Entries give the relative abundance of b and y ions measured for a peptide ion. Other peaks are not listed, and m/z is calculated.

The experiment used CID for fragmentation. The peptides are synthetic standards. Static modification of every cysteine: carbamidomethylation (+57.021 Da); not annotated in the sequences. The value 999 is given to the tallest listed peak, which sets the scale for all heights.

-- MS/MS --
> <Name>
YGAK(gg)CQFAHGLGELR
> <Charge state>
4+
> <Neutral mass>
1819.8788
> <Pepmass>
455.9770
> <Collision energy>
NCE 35
# m/z  intensité  attribution
175.119  20  y1
209.126  30  y3(2+)
221.092  140  b2
237.637  10  y4(2+)
261.149  20  y7(3+)
267.637  160  b4(2+)
288.203  270  y2
292.129  120  b3
294.179  20  y5(2+)
322.690  100  y6(2+)
333.851  260  y9(3+)
347.652  370  b5(2+)
376.537  60  y10(3+)
391.219  230  y7(2+)
393.178  60  b9(3+)
411.682  270  b6(2+)
412.186  150  b10(3+)
417.246  90  y3
426.738  949  y8(2+)
429.880  330  y11(3+)
449.880  20  b11(3+)
468.887  40  b12(3+)
474.267  220  y4
485.216  120  b7(2+)
500.272  999  y9(2+)
510.593  240  y12(3+)
511.902  100  b13(3+)
520.735  20  b8(2+)
534.267  699  b4
549.596  30  b14(3+)
553.279  859  y14(3+)
564.301  809  y10(2+)
587.351  40  y5
589.264  140  b9(2+)
617.775  30  b10(2+)
644.373  500  y6
674.317  50  b11(2+)
694.298  110  b5
702.828  40  b12(2+)
765.386  10  y12(2+)
781.432  20  y7
822.356  20  b6

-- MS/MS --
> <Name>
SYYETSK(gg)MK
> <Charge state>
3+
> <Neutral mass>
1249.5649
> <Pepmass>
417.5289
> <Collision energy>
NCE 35
# m/z  intensité  attribution
251.103  130  b2
278.153  40  y2
304.165  10  y4(2+)
354.689  20  y5(2+)
500.742  999  y7(2+)
520.291  40  y3
543.209  20  b4
582.274  20  y8(2+)
607.323  30  y4
708.371  80  y5

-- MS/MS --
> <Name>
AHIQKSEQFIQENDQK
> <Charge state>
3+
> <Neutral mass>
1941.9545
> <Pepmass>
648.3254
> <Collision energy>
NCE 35
# m/z  intensité  attribution
209.103  160  b2
275.171  100  y2
322.187  110  b3
381.175  10  y6(2+)
390.198  20  y3
397.711  20  b7(2+)
437.717  30  y7(2+)
450.246  60  b4
461.741  30  b8(2+)
504.241  80  y4
511.251  20  y8(2+)
535.275  180  b9(2+)
575.280  20  y9(2+)
578.341  170  b5
591.817  310  b10(2+)
633.284  200  y5
639.802  30  y10(2+)
655.846  40  b11(2+)
720.367  80  b12(2+)
747.365  80  y12(2+)
761.342  360  y6
777.389  50  b13(2+)
794.416  60  b7
811.394  210  y13(2+)
834.902  509  b14(2+)
867.936  999  y14(2+)
874.427  180  y7
898.932  100  b15(2+)
922.474  50  b8
1021.495  100  y8
1069.542  50  b9
1149.553  20  y9
1182.627  50  b10
1365.628  10  y11

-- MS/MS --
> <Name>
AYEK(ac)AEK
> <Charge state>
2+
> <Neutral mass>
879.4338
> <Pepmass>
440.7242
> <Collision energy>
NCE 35
# m/z  intensité  attribution
147.113  40  y1
235.108  370  b2
276.155  40  y2
323.674  20  y5(2+)
347.193  60  y3
364.150  50  b3
367.671  10  b6(2+)
405.206  160  y6(2+)
517.298  180  y4
534.256  50  b4
605.293  50  b5
646.341  999  y5
734.336  110  b6
809.404  40  y6

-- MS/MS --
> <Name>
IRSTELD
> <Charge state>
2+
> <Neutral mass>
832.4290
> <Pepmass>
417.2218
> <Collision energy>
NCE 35
# m/z  intensité  attribution
134.045  240  y1
247.129  270  y2
270.192  50  b2
294.161  20  b5(2+)
350.703  490  b6(2+)
376.171  20  y3
458.272  30  b4
564.251  60  y5
587.315  500  b5
700.399  999  b6

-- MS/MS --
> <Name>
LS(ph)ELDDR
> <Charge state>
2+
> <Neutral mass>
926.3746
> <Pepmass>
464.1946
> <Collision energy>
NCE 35
# m/z  intensité  attribution
175.119  170  y1
281.090  100  b2
290.146  999  y2
324.153  20  y5(2+)
405.173  260  y3
407.653  500  y6(2+)
410.132  130  b3
518.257  180  y4
523.216  130  b4
638.243  360  b5
647.299  350  y5
753.270  60  b6
814.298  120  y6

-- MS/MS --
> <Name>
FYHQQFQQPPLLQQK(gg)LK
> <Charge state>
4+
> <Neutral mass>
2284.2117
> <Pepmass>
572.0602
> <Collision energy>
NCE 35
# m/z  intensité  attribution
260.197  50  y2
315.700  10  y4(2+)
352.661  30  b5(2+)
379.730  60  y5(2+)
393.580  60  y9(3+)
426.195  80  b6(2+)
436.272  70  y6(2+)
448.198  30  b3
478.952  30  y11(3+)
490.225  220  b7(2+)
492.814  20  y7(2+)
502.335  130  y3
527.975  70  y12(3+)
541.340  60  y8(2+)
554.254  390  b8(2+)
589.866  999  y9(2+)
602.780  40  b9(2+)
613.348  60  y14(3+)
630.393  290  y4
651.307  50  b10(2+)
653.896  170  y10(2+)
659.034  50  y15(3+)
676.015  60  b15(3+)
704.315  100  b5
707.849  729  b11(2+)
713.709  50  b16(3+)
717.925  150  y11(2+)
758.452  180  y5
764.391  220  b12(2+)
791.459  50  y12(2+)
828.420  40  b13(2+)
851.383  40  b6
871.536  30  y6
892.449  30  b14(2+)
919.518  20  y14(2+)
979.442  30  b7
1013.518  10  b15(2+)
1107.501  40  b8

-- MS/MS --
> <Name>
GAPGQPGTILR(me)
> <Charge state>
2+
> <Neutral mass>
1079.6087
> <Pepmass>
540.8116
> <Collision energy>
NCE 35
# m/z  intensité  attribution
283.140  70  b4
411.199  120  b5
476.782  999  y9(2+)
508.251  50  b6
512.301  40  y10(2+)
670.425  250  y6
892.489  10  b10

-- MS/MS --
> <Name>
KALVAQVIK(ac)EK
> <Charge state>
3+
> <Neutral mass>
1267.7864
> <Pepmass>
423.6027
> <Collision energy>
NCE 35
# m/z  intensité  attribution
147.113  40  y1
157.115  10  b3(2+)
200.139  80  b2
242.168  30  b5(2+)
276.155  80  y2
280.176  320  y4(2+)
306.197  559  b6(2+)
313.223  30  b3
329.710  250  y5(2+)
355.732  779  b7(2+)
393.740  100  y6(2+)
412.292  609  b4
446.261  440  y3
483.329  270  b5
497.326  80  b9(2+)
535.334  30  y9(2+)
559.345  999  y4
561.848  80  b10(2+)
570.853  20  y10(2+)
611.388  549  b6
658.413  529  y5
710.456  260  b7

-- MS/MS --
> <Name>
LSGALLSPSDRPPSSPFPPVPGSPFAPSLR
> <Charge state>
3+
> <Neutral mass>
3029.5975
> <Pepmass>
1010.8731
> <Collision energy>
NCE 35
# m/z  intensité  attribution
329.182  20  b4
442.266  60  b5
472.288  20  y4
514.780  30  y10(2+)
543.325  10  y5
555.350  60  b6
597.828  30  b12(2+)
642.382  40  b7
646.354  10  b13(2+)
661.367  519  y13(2+)
689.870  20  b14(2+)
690.393  20  y6
733.386  40  b15(2+)
739.435  20  b8
781.912  40  b16(2+)
783.427  80  y15(2+)
787.446  70  y7
826.467  30  b9
826.943  40  y16(2+)
855.446  70  b17(2+)
870.459  40  y17(2+)
874.478  20  y8
903.973  60  b18(2+)
918.986  50  y18(2+)
931.500  40  y9
941.494  30  b10
952.499  40  b19(2+)
967.512  210  y19(2+)
1002.033  70  b20(2+)
1028.552  280  y10
1045.563  70  y20(2+)
1050.560  50  b21(2+)
1079.071  20  b22(2+)
1097.595  60  b11
1103.076  20  y21(2+)
1122.587  50  b23(2+)
1127.621  40  y11
1146.592  50  y22(2+)
1171.113  50  b24(2+)
1195.119  999  y23(2+)
1224.674  70  y12
1238.635  759  y24(2+)
1244.647  50  b25(2+)
1280.166  120  b26(2+)
1291.700  30  b13
1295.177  410  y25(2+)
1321.726  140  y13
1328.692  30  b27(2+)
1351.719  120  y26(2+)
1372.208  40  b28(2+)
1378.733  30  b14
1387.237  20  y27(2+)
1415.748  30  y28(2+)
1428.750  20  b29(2+)
1459.264  20  y29(2+)
1465.765  70  b15
1565.848  10  y15
1709.886  90  b17

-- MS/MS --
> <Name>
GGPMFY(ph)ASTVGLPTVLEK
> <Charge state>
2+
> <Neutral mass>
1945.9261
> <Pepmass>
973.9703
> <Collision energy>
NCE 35
# m/z  intensité  attribution
389.239  60  y3
488.308  20  y4
490.212  30  b5
686.408  480  y6
733.242  70  b6
799.492  90  y7
802.902  20  y14(2+)
804.279  90  b7
856.514  999  y8
868.422  10  y15(2+)
891.311  70  b8
916.949  120  y16(2+)
945.460  20  y17(2+)
955.582  240  y9
992.358  40  b9
1056.630  210  y10
1091.427  300  b10
1143.662  110  y11
1148.448  50  b11
1214.699  100  y12
1261.532  190  b12
1457.729  90  y13
1459.633  20  b14
1558.701  30  b15
1604.797  30  y14
1671.785  20  b16
1800.828  20  b17

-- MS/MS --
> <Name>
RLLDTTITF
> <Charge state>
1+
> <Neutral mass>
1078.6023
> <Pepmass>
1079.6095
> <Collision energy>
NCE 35
# m/z  intensité  attribution
383.277  60  b3
481.266  270  y4
498.303  999  b4
582.313  30  y5
599.351  30  b5
700.399  30  b6
813.483  90  b7
914.531  140  b8